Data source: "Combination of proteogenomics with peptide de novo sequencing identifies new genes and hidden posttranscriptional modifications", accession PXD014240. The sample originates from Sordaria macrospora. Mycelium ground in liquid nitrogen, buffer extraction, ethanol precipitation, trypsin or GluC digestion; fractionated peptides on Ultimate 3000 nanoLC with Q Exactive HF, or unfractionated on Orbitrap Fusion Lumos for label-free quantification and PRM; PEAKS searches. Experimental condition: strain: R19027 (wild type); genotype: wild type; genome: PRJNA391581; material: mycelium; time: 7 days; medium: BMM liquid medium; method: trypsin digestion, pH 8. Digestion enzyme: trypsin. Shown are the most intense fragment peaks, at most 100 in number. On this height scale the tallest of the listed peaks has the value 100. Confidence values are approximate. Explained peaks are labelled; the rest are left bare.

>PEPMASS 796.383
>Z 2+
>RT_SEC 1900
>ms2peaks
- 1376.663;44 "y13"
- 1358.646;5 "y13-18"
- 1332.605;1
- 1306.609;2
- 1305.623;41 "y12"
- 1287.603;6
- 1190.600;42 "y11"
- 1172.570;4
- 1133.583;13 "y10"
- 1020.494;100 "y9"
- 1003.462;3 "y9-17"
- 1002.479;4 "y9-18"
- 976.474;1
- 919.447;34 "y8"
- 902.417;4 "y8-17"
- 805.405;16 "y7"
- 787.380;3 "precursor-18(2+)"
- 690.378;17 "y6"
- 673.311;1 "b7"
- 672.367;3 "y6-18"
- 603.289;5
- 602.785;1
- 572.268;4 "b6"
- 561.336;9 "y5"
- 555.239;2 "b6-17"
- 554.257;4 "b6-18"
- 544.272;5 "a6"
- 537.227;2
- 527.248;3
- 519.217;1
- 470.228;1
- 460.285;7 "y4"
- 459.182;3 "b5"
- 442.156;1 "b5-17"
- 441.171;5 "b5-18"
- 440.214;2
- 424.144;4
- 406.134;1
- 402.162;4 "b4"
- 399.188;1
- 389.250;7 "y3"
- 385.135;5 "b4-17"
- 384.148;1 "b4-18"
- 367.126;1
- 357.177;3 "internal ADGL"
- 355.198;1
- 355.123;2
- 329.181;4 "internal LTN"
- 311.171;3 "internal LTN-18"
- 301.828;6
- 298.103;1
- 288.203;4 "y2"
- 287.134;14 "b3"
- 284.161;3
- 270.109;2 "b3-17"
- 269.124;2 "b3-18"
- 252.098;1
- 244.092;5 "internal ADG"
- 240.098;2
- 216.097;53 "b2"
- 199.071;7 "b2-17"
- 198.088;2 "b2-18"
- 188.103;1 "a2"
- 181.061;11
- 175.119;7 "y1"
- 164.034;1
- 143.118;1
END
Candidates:
- SQADGLTNDETATLR [0.99]
Cleavages seen: 13 of 14; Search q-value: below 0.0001; Protein: Pectinesterase (SMACR_06995, A0A8S8ZRR5); Location: 107-121; Organism: Sordaria macrospora; Observed mass: 1590.751 Da; Residues the ladder does not order: S1-Q2